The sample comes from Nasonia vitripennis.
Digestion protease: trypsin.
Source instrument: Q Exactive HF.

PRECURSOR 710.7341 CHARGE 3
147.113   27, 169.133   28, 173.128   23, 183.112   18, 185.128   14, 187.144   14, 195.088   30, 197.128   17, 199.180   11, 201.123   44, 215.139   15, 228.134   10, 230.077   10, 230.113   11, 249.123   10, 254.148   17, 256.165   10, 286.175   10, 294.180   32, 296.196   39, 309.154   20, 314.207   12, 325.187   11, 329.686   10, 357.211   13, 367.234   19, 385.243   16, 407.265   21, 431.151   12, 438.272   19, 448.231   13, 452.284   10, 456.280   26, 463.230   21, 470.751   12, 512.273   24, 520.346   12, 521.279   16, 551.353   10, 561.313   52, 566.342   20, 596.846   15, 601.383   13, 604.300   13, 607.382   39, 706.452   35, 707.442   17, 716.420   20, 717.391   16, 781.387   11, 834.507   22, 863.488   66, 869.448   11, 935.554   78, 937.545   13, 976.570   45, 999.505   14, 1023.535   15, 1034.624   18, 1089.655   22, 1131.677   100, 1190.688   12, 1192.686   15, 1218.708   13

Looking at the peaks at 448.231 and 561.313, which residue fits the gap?
Observed 113.082, residue mass 113.084, matched to leucine or isoleucine (L/I).

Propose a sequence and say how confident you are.
GHPGVIPPNATLIFDVELLK [very strong, 99%]

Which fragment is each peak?
147.113 [y1], 187.144 [y3++], 195.088 [b2], 254.148 [internal-PGV], 286.175 [internal-ATL], 309.154 [internal-PPN], 329.686 [b7++], 367.234 [internal-PGVI], 448.231 [b5], 470.751 [b10++], 512.273 [b11-H2O++], 521.279 [b11++], 561.313 [b6], 601.383 [y5], 716.420 [y6], 863.488 [y7], 869.448 [b9], 976.570 [y8], 1023.535 [b11-H2O], 1089.655 [y9], 1190.688 [y10]
Looks chimeric with: VTIAAIDNNSPVTQVSIIFK (3+, m/z 710.73): 201.123 [b2], 294.180 [y2], 314.207 [b3], 385.243 [b4], 407.265 [y3], 456.280 [b5], 520.346 [y4], 607.382 [y5], 706.452 [y6], 834.507 [y7], 935.554 [y8], 999.505 [b10], 1034.624 [y9], 1131.677 [y10], 1218.708 [y11]